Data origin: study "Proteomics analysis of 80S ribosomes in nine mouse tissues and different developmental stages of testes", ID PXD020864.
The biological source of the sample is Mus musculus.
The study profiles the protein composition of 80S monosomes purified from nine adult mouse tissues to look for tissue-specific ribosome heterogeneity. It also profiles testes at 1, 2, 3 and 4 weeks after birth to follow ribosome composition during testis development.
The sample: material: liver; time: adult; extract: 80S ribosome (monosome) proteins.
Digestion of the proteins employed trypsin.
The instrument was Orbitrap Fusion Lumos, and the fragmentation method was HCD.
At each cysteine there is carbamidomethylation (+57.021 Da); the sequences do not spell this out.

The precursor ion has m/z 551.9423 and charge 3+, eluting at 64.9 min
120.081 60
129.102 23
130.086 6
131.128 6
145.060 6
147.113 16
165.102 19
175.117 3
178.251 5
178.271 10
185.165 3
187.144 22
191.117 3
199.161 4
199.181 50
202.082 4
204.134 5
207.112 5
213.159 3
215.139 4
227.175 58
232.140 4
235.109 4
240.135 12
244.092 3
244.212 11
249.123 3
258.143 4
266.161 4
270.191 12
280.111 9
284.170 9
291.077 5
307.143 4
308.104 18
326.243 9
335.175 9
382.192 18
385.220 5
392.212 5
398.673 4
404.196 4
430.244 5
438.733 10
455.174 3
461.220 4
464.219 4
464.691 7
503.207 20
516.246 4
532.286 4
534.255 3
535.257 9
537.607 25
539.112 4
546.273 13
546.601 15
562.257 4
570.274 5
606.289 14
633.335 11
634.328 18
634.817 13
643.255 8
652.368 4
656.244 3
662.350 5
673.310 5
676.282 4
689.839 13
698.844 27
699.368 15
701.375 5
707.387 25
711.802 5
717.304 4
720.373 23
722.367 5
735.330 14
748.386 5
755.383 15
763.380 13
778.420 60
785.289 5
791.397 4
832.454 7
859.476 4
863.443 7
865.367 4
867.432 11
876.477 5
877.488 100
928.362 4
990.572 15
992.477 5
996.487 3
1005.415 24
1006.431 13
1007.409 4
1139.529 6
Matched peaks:
m/z 120.081: Imm-F
m/z 698.844: y12^2
m/z 129.102: y1-H2O
m/z 634.328: y11^2
m/z 147.113: y1
m/z 755.383: y13^2
m/z 735.330: y7
m/z 606.289: y6
m/z 689.839: y12-H2O^2
m/z 546.273: precursor-NH3^3
m/z 240.135: b2-H2O
m/z 335.175: y3
m/z 535.257: y5
m/z 863.443: y8
m/z 145.060: b1
m/z 130.086: y1-NH3
m/z 1139.529: y10
m/z 204.134: y2
m/z 662.350: b5
m/z 992.477: y9
m/z 570.274: y10^2
m/z 516.246: b8-NH3^2
m/z 791.397: b6
m/z 464.219: y4
m/z 258.143: b2
m/z 534.255: EKFE internal
Interpretation: (+43.01)-TIEKFEKEAAEMGK
Estimated probability: 0.90
Modified residues: carbamylation on the N-terminus; Calculated mass: 1652.8080 Da; Intensity explained: 27%; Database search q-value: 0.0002; Order not fixed by the main ion series: none